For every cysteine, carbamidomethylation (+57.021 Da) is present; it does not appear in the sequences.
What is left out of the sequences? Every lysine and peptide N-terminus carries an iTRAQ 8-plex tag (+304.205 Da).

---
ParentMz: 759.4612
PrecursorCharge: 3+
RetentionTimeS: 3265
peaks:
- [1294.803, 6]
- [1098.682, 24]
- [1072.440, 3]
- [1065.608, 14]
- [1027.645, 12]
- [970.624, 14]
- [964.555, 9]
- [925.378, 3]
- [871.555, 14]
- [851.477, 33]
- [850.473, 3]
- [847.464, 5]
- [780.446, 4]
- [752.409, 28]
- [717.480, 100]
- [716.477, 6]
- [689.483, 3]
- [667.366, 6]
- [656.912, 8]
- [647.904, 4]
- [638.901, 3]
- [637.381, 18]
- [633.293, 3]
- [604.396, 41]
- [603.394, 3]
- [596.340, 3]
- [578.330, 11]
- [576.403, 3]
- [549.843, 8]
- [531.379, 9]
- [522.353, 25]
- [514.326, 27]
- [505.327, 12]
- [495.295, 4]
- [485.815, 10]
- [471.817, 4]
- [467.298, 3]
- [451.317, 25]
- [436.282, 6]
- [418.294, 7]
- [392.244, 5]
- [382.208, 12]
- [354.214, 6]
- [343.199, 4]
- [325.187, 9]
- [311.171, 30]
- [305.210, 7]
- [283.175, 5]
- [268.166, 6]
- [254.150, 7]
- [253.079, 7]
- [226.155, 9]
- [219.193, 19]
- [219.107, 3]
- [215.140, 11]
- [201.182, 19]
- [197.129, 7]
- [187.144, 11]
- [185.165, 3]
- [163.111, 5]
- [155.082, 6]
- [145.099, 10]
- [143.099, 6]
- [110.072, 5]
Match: SLVLPGVGAITIVDDAK (confidence 99%)
Modified residues: only the fixed ones
Formula: C89[13C]14H178N24[15N]2O30
Share of listed intensity explained: 67%
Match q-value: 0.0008
Source protein: NEDD8-activating enzyme E1 regulatory subunit (C7M84_004912, A0A423TJ75)
Protein positions: 53-69
Precursor neutral mass: 2275.362 Da
Stretches of unproven order: P5-G6
Peak identities: PG internal 155.082; IT-CO internal 187.144; IT-H2O internal 197.129; IT internal 215.140; PGV internal 254.150; LPG internal 268.166; cleaved tag 305.210; PGVG internal 311.171; GAIT internal 343.199; PGVGA internal 382.208; b1 392.244; y1 451.317; PGVGAI internal 495.295; b2 505.327; y2 522.353; a3 576.403; b3 604.396; y3 637.381; a4 689.483; b4 717.480; y4 752.409; y13 2+ 780.446; y5 851.477; b6 871.555; y6 964.555; b7 970.624; b8 1027.645; y7 1065.608; b9 1098.682; b11-H2O 1294.803

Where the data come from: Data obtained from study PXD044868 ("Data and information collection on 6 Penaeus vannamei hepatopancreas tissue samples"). The sample was sourced from Penaeus vannamei. Recorded for this sample: material: hepatopancreas; treatment: white spot syndrome virus infection; time: 12 h post infection. enzyme=trypsin. Run on Q Exactive HF.